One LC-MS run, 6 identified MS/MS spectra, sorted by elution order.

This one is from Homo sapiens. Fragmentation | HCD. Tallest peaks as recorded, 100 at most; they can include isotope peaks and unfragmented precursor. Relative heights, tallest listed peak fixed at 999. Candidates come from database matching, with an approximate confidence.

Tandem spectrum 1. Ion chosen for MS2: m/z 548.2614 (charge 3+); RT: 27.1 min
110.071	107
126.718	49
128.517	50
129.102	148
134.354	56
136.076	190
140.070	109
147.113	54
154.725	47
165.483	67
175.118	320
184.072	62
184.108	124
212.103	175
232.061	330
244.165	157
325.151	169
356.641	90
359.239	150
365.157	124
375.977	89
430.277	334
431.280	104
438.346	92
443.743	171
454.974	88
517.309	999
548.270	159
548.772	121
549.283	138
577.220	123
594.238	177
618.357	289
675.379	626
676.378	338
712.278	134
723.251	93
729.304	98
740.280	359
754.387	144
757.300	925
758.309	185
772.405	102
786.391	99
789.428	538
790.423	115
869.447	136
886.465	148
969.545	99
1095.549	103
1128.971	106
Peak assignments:
y1 +R: 175.118
y3 +AL: 359.239
y4 +A: 430.277
y5 +S: 517.309
y6 +T: 618.357
y7 +G: 675.379
y8 +N: 789.428
y9 2+ +P: 443.743
b6: 594.238
b7 +Y: 757.300
y9-NH3: 869.447
b7-NH3: 740.280
a7: 729.304
int. PN-CO: 184.108
int. PN: 212.103
immonium H: 110.071
immonium Y: 136.076
y4 isotope: 431.280
y7 isotope: 676.378
b7 isotope: 758.309
First choice: NNGHNGYPNGTSAALR, 0.99

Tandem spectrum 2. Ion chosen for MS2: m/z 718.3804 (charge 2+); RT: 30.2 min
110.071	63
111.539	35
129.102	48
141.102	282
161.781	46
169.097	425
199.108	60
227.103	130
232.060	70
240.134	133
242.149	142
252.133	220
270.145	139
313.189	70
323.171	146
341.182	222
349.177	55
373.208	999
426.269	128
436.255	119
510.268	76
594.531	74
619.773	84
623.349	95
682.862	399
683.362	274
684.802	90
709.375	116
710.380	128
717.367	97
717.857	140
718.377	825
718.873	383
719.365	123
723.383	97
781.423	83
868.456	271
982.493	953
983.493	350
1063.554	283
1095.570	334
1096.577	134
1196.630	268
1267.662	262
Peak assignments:
y3 +PEK: 373.208
y4 +H: 510.268
y5 +L: 623.349
y6 +S: 710.380
y7 +A: 781.423
y8 +S: 868.456
y9 +N: 982.493
y10 +I: 1095.570
y11 +T: 1196.630
y12 +A: 1267.662
y13 2+ +P: 682.862
b2 +AP: 169.097
b3 +A: 240.134
b4 +T: 341.182
b11: 1063.554
y1-H2O: 129.102
b4-H2O: 323.171
b5-H2O: 436.255
a2: 141.102
a4: 313.189
prec-H2O 2+: 709.375
prec 2+: 718.377
int. PE-CO: 199.108
int. PE: 227.103
int. PAT-H2O: 252.133
int. PAT: 270.145
immonium H: 110.071
y13 2+ isotope: 683.362
prec 2+ isotope: 718.873
y9 isotope: 983.493
y10 isotope: 1096.577
First choice: APATINSASLHPEK, 0.99

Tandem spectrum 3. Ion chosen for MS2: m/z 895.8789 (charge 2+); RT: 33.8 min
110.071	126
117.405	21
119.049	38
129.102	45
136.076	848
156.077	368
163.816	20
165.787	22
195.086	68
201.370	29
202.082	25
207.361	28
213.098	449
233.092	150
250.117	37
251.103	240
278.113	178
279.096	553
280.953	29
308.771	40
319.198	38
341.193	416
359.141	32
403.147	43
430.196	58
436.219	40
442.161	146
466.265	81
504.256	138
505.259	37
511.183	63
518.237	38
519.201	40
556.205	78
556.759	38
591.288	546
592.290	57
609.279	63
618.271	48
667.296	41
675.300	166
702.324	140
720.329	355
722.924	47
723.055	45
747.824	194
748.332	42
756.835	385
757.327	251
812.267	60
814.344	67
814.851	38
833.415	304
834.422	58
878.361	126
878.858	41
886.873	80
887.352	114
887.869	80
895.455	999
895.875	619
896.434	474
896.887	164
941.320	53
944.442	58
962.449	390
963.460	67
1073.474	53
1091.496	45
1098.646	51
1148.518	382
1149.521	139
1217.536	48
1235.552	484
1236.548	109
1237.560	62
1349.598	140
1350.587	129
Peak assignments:
y1 +H: 156.077
y2 +G: 213.098
y3 +K: 341.193
y4 +Y: 504.256
y5 +S: 591.288
y6 +E: 720.329
y7 +L: 833.415
y8 +E: 962.449
y9 +E: 1091.496
y10 +G: 1148.518
y11 +S: 1235.552
y12 +N: 1349.598
y12 2+: 675.300
y13 2+ +Y: 756.835
y14 2+ +D: 814.344
b2 +YD: 279.096
b3 +Y: 442.161
b4 +N: 556.205
y2-H2O: 195.086
y6-H2O: 702.324
y8-H2O: 944.442
y11-H2O: 1217.536
y11-H2O 2+: 609.279
y13-H2O 2+: 747.824
b7-NH3: 812.267
b8-NH3: 941.320
a2: 251.103
prec-H2O 2+: 886.873
prec 2+: 895.875
int. NS: 202.082
int. YN-CO: 250.117
int. YN: 278.113
int. SGEE: 403.147
int. SYKG: 436.219
immonium H: 110.071
immonium Y: 136.076
y4 isotope: 505.259
y5 isotope: 592.290
y13-H2O 2+ isotope: 748.332
y14 2+ isotope: 814.851
y7 isotope: 834.422
y8 isotope: 963.460
y10 isotope: 1149.521
y11 isotope: 1236.548
y11 2nd isotope: 1237.560
First choice: YDYNSGEELESYKGH, 0.99

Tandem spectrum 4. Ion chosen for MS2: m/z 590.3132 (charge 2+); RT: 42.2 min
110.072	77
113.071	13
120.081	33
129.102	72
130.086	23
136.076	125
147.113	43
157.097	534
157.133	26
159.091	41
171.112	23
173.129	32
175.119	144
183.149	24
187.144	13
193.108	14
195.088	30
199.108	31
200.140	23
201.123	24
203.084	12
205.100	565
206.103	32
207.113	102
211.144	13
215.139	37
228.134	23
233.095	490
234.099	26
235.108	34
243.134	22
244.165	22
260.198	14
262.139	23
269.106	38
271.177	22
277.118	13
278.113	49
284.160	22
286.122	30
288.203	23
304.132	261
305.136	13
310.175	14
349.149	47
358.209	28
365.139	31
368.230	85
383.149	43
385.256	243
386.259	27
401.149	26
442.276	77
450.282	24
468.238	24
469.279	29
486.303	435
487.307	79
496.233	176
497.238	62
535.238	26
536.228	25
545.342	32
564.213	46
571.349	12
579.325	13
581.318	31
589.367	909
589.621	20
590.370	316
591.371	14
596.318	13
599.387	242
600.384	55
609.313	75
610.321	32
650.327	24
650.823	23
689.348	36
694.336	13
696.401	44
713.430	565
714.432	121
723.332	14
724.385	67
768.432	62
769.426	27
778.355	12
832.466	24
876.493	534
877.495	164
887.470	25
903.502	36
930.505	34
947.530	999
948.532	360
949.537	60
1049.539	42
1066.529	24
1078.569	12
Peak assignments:
y1 +R: 175.119
y2 +L: 288.203
y3 +P: 385.256
y4 +T: 486.303
y5 +I: 599.387
y6 +N: 713.430
y7 +Y: 876.493
y8 +A: 947.530
y9 +M: 1078.569
b2 +TM: 233.095
b3 +A: 304.132
y2-NH3: 271.177
y3-NH3: 368.230
y4-NH3: 469.279
y6-NH3: 696.401
y8-NH3: 930.505
b3-H2O: 286.122
b5-NH3: 564.213
a2: 205.100
int. TP-CO: 171.112
int. PL-CO: 183.149
int. IT-CO: 187.144
int. TP: 199.108
int. NI-CO: 200.140
int. MA: 203.084
int. AY-CO: 207.113
int. PL: 211.144
int. IT: 215.139
int. NI: 228.134
int. AY: 235.108
int. YN: 278.113
int. AYN: 349.149
immonium Y: 136.076
a2 isotope: 206.103
b2 isotope: 234.099
b3 isotope: 305.136
y3 isotope: 386.259
y4 isotope: 487.307
y6 isotope: 714.432
y7 isotope: 877.495
y8 isotope: 948.532
y8 2nd isotope: 949.537
First choice: TMAYNITPLR, 0.99

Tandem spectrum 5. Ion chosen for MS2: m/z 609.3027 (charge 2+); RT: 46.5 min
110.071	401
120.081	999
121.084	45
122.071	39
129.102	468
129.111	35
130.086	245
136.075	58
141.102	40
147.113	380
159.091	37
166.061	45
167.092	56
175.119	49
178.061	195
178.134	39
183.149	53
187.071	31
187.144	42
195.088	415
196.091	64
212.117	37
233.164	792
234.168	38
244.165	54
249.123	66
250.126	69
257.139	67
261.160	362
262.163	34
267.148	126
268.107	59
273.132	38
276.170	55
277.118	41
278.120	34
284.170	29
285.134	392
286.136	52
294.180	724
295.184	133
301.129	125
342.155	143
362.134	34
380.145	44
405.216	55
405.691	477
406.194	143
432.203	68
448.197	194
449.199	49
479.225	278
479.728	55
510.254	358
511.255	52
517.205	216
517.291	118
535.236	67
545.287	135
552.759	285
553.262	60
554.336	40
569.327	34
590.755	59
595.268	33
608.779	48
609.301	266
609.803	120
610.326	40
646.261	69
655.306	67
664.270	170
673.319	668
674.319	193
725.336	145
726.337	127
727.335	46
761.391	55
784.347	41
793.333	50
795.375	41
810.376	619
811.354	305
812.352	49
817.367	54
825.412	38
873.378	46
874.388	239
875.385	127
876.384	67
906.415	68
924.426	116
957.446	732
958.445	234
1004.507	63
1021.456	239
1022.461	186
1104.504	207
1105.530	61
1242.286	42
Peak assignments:
y1 +K: 147.113
y2 +F: 294.180
y4 +SE: 510.254
y5 +Y: 673.319
y6 +H: 810.376
y6 2+: 405.691
y7 +F: 957.446
y7 2+: 479.225
y8 +F: 1104.504
y8 2+: 552.759
b2 +IF: 261.160
b4 +FH: 545.287
b6 +YS: 795.375
b7 +E: 924.426
y1-H2O: 129.102
y1-NH3: 130.086
y2-H2O: 276.170
y3-H2O: 405.216
y5-H2O: 655.306
b7-H2O: 906.415
a2: 233.164
a4: 517.291
prec 2+: 609.301
int. EF-CO: 249.123
int. FH-CO: 257.139
int. HY-CO: 273.132
int. EF: 277.118
int. FH: 285.134
int. HY: 301.129
int. YSE-H2O: 362.134
int. YSE: 380.145
int. FFH: 432.203
int. FHY: 448.197
int. HYSE: 517.205
int. FFHY: 595.268
immonium H: 110.071
immonium F: 120.081
immonium Y: 136.075
immonium F isotope: 121.084
a2 isotope: 234.168
b2 isotope: 262.163
int. FH isotope: 286.136
y2 isotope: 295.184
y6 2+ isotope: 406.194
int. FHY isotope: 449.199
y7 2+ isotope: 479.728
y4 isotope: 511.255
y8 2+ isotope: 553.262
prec 2+ isotope: 609.803
y5 isotope: 674.319
y7 isotope: 958.445
First choice: IFFHYSEFK, 0.99

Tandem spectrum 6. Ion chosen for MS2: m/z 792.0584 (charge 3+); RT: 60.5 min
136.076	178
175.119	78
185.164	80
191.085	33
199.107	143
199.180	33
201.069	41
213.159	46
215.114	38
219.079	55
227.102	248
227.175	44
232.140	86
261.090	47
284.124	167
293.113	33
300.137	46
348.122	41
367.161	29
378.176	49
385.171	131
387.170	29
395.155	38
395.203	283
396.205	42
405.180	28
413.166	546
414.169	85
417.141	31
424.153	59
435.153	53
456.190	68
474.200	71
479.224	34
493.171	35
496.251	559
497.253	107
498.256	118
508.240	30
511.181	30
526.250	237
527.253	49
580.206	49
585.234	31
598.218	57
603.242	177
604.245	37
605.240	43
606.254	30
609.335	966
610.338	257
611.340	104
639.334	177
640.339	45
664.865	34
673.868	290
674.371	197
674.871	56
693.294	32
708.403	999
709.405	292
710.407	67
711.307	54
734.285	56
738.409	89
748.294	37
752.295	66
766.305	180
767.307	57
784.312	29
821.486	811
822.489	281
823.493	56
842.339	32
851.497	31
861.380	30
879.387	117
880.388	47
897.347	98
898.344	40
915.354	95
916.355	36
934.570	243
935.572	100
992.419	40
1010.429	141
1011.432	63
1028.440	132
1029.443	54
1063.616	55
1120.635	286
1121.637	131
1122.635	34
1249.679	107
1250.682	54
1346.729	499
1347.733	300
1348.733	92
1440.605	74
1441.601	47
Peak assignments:
y1 +R: 175.119
y2 +G: 232.140
y3 +Y: 395.203
y4 +T: 496.251
y5 +I: 609.335
y6 +V: 708.403
y7 +L: 821.486
y8 +I: 934.570
y9 +E: 1063.616
y10 +G: 1120.635
y11 +E: 1249.679
y12 +P: 1346.729
y12 2+: 673.868
b2 +MS: 219.079
b4 +VS: 405.180
b7 +SME: 752.295
b8 +Y: 915.354
b9 +I: 1028.440
b13: 1440.605
y2-NH3: 215.114
y3-NH3: 378.176
y4-NH3: 479.224
y12-H2O 2+: 664.865
b2-H2O: 201.069
b3-H2O: 300.137
b4-H2O: 387.170
b5-H2O: 474.200
b6-H2O: 605.240
b7-H2O: 734.285
b8-H2O: 897.347
b9-H2O: 1010.429
a2: 191.085
int. LV-CO: 185.164
int. PE-CO: 199.107
int. IL-CO: 199.180
int. LV: 213.159
int. PE: 227.102
int. IL: 227.175
int. ME: 261.090
int. PEG: 284.124
int. EY: 293.113
int. SME: 348.122
int. PEGE: 413.166
int. MEY: 424.153
int. SSME: 435.153
int. SMEY: 511.181
int. PEGEI: 526.250
int. PEGEIL: 639.334
immonium Y: 136.076
y3 isotope: 396.205
int. PEGE isotope: 414.169
y4 isotope: 497.253
int. PEGEI isotope: 527.253
y5 isotope: 610.338
y5 2nd isotope: 611.340
int. PEGEIL isotope: 640.339
y12 2+ isotope: 674.371
y12 2+ 2nd isotope: 674.871
y6 isotope: 709.405
y6 2nd isotope: 710.407
y7 isotope: 822.489
y7 2nd isotope: 823.493
b8-H2O isotope: 898.344
b8 isotope: 916.355
y8 isotope: 935.572
b9-H2O isotope: 1011.432
b9 isotope: 1029.443
y10 isotope: 1121.637
y10 2nd isotope: 1122.635
y11 isotope: 1250.682
y12 isotope: 1347.733
y12 2nd isotope: 1348.733
b13 isotope: 1441.601
First choice: MSVSSMEYIPEGEILVITYGR, 0.99